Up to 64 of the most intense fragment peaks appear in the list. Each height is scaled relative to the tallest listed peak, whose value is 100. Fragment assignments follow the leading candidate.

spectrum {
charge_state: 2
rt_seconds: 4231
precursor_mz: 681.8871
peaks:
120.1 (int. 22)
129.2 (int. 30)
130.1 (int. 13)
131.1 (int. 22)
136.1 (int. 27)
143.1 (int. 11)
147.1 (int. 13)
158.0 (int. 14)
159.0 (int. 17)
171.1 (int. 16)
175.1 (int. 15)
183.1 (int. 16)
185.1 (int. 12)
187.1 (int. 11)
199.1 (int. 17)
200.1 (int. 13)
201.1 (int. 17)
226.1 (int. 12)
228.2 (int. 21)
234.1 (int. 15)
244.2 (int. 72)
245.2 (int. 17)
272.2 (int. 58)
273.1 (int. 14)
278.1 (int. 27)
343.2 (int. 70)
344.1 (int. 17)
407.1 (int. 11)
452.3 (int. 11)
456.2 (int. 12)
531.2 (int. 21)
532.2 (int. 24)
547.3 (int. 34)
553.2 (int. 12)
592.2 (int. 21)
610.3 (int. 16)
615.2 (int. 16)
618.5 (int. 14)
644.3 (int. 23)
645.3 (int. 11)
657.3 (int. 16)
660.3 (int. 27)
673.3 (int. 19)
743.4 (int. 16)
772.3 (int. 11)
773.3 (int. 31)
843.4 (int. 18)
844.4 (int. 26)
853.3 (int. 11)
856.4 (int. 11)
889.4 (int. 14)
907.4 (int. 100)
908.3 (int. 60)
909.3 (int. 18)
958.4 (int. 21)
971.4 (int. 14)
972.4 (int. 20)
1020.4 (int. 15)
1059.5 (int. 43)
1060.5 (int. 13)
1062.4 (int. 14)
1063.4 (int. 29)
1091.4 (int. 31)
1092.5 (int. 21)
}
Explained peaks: 907.4 is y9, 244.2 is a2, 343.2 is b3, 908.3 is y9+i, 272.2 is b2, 1091.4 is y11, 131.1 is a1, 120.1 is immonium F, 1092.5 is y11+i, 592.2 is y6-H2O, 159.0 is b1, 610.3 is y6, 1020.4 is y10, 147.1 is y1, 456.2 is b4, 553.2 is y5 or b5, 452.3 is y4
Peptide call: (cam)-TLAIPSIGTGTFK
Reliability: fairly high
Other possibilities: -
Modified residues: carbamidomethylation on the N-terminus
Molecular formula: C62H103N15O19
Calculated mass: 1361.7555 Da
Intensity explained: 40%
Bond coverage: 7 of 12
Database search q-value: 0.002
Source protein: Macro domain-containing protein (A0A913XVY8)
Taxon: Exaiptasia diaphana
Observed mass: 1361.760 Da
Order not shown by the fragments: P5-I7, G8-T9, G10-F12

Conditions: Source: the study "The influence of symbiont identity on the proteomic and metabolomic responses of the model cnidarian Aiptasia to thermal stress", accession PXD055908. Organism: Exaiptasia diaphana. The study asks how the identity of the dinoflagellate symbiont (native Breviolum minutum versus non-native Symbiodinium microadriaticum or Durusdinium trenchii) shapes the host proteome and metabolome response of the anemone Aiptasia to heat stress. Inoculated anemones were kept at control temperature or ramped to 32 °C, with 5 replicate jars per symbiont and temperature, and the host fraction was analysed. Conditions of this sample: material: host tissue fraction (symbionts removed). The enzyme used for digestion was trypsin. Recorded with HCD fragmentation (instrument: Orbitrap Fusion Lumos). Fragment tolerance: 0.5 m/z.